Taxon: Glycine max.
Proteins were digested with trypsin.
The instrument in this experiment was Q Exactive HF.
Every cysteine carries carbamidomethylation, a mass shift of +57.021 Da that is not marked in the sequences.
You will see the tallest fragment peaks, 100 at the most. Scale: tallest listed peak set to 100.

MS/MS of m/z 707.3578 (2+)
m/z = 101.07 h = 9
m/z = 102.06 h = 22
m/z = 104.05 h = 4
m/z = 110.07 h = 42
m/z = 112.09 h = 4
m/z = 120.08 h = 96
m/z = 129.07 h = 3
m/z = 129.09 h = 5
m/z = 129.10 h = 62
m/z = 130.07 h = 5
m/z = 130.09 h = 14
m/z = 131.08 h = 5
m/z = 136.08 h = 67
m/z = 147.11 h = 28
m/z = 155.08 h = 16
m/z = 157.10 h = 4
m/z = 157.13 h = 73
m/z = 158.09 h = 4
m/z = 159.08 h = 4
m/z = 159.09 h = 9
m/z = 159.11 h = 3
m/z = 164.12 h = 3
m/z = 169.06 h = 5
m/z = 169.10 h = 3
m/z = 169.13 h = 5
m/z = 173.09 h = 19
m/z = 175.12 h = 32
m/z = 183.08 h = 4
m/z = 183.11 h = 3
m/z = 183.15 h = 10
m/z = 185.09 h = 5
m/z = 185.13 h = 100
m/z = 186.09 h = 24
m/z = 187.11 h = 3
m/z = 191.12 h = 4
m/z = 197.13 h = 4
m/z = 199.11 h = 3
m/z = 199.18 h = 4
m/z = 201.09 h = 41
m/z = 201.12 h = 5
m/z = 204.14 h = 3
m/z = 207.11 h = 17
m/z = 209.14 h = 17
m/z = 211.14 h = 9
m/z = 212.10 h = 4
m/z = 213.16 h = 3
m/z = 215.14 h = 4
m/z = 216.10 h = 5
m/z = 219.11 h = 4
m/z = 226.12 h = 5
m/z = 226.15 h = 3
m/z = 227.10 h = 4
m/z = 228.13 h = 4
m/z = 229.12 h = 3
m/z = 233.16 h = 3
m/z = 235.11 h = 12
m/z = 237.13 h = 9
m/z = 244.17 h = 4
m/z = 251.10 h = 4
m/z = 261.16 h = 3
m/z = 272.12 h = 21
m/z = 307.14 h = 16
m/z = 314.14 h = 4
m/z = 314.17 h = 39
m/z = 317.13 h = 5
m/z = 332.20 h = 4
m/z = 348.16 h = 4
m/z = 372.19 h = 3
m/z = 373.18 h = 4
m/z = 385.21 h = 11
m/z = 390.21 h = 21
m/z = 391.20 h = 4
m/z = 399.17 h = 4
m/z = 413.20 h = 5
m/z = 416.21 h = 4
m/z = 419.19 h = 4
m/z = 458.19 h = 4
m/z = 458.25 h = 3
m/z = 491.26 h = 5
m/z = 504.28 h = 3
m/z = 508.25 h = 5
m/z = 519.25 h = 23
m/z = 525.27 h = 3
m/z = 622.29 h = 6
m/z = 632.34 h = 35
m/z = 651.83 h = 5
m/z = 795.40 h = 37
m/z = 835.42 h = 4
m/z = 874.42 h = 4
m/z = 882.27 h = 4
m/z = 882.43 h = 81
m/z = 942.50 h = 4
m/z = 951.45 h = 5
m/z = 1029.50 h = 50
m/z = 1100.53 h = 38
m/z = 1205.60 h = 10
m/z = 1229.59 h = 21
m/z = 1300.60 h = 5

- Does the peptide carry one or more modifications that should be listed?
  No, there is none to report.

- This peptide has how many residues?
  Residues: 12.

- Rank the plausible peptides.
    LAEAFSYLETNR (confidence 90%)

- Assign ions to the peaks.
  {"102.06": "immonium E", "112.09": "immonium R-NH3", "120.08": "immonium F", "136.08": "immonium Y", "157.13": "a2+", "158.09": "y1-NH3+", "173.09": "int(AE-CO)", "175.12": "y1+", "183.08": "int(AE-H2O)", "185.13": "b2+", "191.12": "int(AF-CO)", "201.09": "int(AE)", "207.11": "int(FS-CO)", "216.10": "int(TN)", "219.11": "int(AF)", "235.11": "int(FS)", "251.10": "int(SY)", "272.12": "int(AEA)", "314.17": "b3+", "373.18": "y3-NH3+", "385.21": "b4+", "390.21": "y3+", "419.19": "int(AEAF)", "519.25": "y4+", "632.34": "y5+", "795.40": "y6+", "882.43": "y7+", "1029.50": "y8+", "1100.53": "y9+", "1229.59": "y10+"}

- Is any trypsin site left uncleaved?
  None present.